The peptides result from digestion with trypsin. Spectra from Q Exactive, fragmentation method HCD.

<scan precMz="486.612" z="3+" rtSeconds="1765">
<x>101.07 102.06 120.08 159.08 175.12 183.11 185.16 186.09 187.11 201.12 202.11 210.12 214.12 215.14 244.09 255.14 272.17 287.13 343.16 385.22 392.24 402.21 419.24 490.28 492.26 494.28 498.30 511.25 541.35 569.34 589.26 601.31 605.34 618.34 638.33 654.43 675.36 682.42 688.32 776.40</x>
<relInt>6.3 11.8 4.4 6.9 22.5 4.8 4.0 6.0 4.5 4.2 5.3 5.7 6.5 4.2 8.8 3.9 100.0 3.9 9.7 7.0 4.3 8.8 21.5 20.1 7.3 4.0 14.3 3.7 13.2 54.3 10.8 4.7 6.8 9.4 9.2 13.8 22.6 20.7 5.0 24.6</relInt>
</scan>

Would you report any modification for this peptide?
No, none to report.

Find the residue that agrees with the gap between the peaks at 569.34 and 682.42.
For a gap of 113.08, the match is leucine or isoleucine (L/I), with residue mass 113.08.

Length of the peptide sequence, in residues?
13 residues.

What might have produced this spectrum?
RVELAITGQAPFR (prob. 0.99)

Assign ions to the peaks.
569.34 b5, 776.40 y7, 675.36 y6, 175.12 y1, 419.24 y3, 682.42 b6, 490.28 y4, 498.30 b4, 654.43 a6, 541.35 a5, 102.06 immonium E, 618.34 y5, 402.21 y3-NH3, 385.22 b3, 159.08 internal TG, 101.07 immonium Q, 186.09 internal GQ, 210.12 y3++, 601.31 y5-NH3, 120.08 b2-NH3++, 392.24 b7++, 215.14 internal IT, 287.13 internal TGQ

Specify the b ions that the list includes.
b3, b4, b5, b6 and b7.

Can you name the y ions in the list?
y1, y3, y4, y5, y6 and y7.

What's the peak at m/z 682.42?
m/z 682.42: b6, the first 6 residues (RVELAI), charge 1+.